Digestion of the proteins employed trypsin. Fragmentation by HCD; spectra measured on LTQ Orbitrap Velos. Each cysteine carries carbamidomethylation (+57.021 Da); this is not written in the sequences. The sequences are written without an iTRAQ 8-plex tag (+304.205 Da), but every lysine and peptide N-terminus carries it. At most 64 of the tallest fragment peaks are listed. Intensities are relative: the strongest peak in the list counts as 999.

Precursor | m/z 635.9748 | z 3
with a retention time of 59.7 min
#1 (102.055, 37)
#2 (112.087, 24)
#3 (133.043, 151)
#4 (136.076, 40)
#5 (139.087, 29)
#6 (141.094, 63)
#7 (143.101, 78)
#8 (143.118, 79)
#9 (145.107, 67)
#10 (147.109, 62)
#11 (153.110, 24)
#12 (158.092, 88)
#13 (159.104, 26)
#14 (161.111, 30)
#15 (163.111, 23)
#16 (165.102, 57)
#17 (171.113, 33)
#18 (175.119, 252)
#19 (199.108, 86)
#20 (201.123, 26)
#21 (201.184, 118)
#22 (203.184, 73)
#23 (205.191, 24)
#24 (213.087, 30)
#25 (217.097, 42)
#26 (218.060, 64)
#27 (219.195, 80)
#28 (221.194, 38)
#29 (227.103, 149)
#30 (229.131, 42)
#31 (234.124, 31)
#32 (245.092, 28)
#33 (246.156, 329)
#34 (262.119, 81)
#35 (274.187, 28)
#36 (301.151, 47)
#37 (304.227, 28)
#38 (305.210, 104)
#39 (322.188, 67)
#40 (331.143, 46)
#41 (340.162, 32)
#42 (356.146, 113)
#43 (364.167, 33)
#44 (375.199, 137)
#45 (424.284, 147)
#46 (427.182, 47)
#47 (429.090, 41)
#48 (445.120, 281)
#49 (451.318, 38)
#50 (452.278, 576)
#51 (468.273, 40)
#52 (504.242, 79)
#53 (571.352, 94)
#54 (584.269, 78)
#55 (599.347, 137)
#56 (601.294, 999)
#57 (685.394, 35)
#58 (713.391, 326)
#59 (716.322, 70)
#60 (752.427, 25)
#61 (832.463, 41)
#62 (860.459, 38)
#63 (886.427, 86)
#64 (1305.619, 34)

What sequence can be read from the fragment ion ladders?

The precursor at m/z 635.9748, charge 3+, has a neutral mass of 1904.903 Da.

The y ions, taken from the C-terminus, build up from water plus a proton (19.018):
y1 175.119: +156.101 = R
y2 246.156: +71.037 = A
y3 375.199: +129.043 = E
y4 504.242: +129.043 = E
y5 601.294: +97.052 = P
y6 716.322: +115.028 = D
y8 886.427: +170.105 = possibly A + V, or G + L/I (order not shown)
The last y ion falls 1019.48 short of MH+, which corresponds to a gap (residues unknown)

b ladder, read from the N-terminal end, beginning with a proton (1.007):
b1 452.278: +451.271 = F with the terminal +304.21
b2 599.347: +147.069 = F
b3 713.391: +114.044 = N
b4 860.459: +147.068 = F
b? 1305.619: +445.160 = a gap (residues unknown)

The complement of y 886.427 lies 160.03 from b 860.459: C(+57.02)

Putting the steps together: FFNFC[170.105 Da]DPEEAR. This is not a full sequence.

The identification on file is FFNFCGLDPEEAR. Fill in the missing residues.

- GL: calculated 170.106, observed 170.105
The peptide's calculated mass is 1904.903 Da.

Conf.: confident, 99%
Labelled peaks: y5+ (601.29), b1+ (452.28), y2+ (246.16), b3+ (713.39), y1+ (175.12), C(cam) immonium (133.04), internal-PE (227.10), a1+ (424.28), y3+ (375.20), b2+ (599.35), internal-PEE (356.15), tag ion (305.21), a2+ (571.35), y1-NH3+ (158.09), internal-PE-CO (199.11), y8+ (886.43), internal-FN (262.12), internal-GL-CO (143.12), y4+ (504.24), y5-NH3+ (584.27), y6+ (716.32), internal-CG (218.06), y5++ (301.15), internal-PEEA (427.18), internal-CGL (331.14), y2-NH3+ (229.13), a4+ (832.46), b4+ (860.46), E immonium (102.06), a3+ (685.39), b8+ (1305.62), internal-GL (171.11), internal-FN-CO (234.12), internal-DP (213.09), R-NH3 immonium (112.09)